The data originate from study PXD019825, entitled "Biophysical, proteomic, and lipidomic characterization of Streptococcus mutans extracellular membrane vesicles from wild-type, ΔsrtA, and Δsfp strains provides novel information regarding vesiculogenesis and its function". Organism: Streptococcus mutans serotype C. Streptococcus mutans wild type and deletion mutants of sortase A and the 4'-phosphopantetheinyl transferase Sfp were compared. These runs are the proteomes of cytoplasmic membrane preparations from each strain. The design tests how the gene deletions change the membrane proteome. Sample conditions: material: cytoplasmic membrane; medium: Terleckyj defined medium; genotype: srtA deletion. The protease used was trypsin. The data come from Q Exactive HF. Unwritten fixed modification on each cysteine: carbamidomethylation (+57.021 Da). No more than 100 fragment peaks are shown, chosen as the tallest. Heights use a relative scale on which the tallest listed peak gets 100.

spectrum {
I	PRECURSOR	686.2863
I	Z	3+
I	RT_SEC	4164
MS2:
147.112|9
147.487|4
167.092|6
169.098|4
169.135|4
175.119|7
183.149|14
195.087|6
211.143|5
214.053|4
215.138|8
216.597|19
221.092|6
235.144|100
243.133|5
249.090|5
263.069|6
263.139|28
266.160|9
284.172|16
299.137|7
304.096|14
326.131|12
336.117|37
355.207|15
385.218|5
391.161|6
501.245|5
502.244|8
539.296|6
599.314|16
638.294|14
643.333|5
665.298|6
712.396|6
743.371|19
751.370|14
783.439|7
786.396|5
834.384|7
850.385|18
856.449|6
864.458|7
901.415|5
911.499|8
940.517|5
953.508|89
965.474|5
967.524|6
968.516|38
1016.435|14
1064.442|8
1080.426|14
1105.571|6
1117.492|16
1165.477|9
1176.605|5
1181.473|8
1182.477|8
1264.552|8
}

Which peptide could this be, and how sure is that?
VYYGDMFTDDGQYM[+15.9949]AHK
Match confidence: 0.98
Next best: nothing close

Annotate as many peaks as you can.
y(1) = 147.112, y(2) = 284.172, y(3) = 355.207, y(4) = 502.244, y(5) = 665.298, y(7) = 850.385, y(9) = 1080.426, y(10) = 1181.473, b(2) = 263.139, y(2)-H2O = 266.160, y(8)-CH4SO = 901.415, y(9)-CH4SO = 1016.435, y(10)-CH4SO = 1117.492, y(11)-CH4SO = 1264.552, a(2) = 235.144, internal GDM = 304.096, internal YGD = 336.117, y(10) 13C = 1182.477